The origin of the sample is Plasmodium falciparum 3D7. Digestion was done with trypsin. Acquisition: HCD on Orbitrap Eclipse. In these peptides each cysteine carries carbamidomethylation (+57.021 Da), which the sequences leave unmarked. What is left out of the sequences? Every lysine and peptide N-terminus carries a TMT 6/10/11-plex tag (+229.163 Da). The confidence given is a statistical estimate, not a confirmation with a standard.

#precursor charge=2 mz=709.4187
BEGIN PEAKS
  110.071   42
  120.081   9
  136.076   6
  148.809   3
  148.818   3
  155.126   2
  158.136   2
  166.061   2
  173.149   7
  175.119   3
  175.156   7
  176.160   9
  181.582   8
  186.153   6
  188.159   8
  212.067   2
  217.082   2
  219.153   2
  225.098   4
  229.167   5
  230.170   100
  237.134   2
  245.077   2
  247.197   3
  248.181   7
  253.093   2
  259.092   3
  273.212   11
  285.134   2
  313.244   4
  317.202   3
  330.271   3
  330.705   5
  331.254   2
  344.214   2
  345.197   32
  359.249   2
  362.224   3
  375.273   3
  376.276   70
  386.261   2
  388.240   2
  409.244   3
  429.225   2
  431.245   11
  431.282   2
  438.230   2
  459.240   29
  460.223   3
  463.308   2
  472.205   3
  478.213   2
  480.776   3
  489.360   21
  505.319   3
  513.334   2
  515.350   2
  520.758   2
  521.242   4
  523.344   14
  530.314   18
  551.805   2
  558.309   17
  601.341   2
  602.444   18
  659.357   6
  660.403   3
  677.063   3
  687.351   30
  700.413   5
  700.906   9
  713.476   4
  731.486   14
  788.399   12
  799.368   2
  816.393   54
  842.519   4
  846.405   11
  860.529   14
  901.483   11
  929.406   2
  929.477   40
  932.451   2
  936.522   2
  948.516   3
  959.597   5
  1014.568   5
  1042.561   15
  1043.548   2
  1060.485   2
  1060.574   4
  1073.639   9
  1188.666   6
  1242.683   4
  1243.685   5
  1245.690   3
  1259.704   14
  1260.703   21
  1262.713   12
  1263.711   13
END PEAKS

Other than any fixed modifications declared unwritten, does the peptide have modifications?
None.

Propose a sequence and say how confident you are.
- DNVEELIK (99%)

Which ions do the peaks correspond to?
230.170 [intact tag]; 376.276 [y1]; 816.393 [b5]; 929.477 [b6]; 345.197 [b1]; 687.351 [b4]; 459.240 [b2]; 489.360 [y2]; 530.314 [a3]; 602.444 [y3]; 558.309 [b3]; 1042.561 [b7]; 860.529 [y5]; 731.486 [y4]; 788.399 [a5]; 431.245 [a2]; 901.483 [a6]; 700.906 [parent-NH3++]; 1073.639 [y7]; 659.357 [a4]; 959.597 [y6]; 1014.568 [a7]; 700.413 [parent-H2O++]; 842.519 [y5-H2O]; 713.476 [y4-H2O]; 259.092 [EE internal]; 317.202 [a1]; 472.205 [NVEE internal]; 799.368 [b5-NH3]; 359.249 [y1-NH3]

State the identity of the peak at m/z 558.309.
The peak at m/z 558.309 belongs to b3, i.e. the first 3 residues (DNV), charge 1+.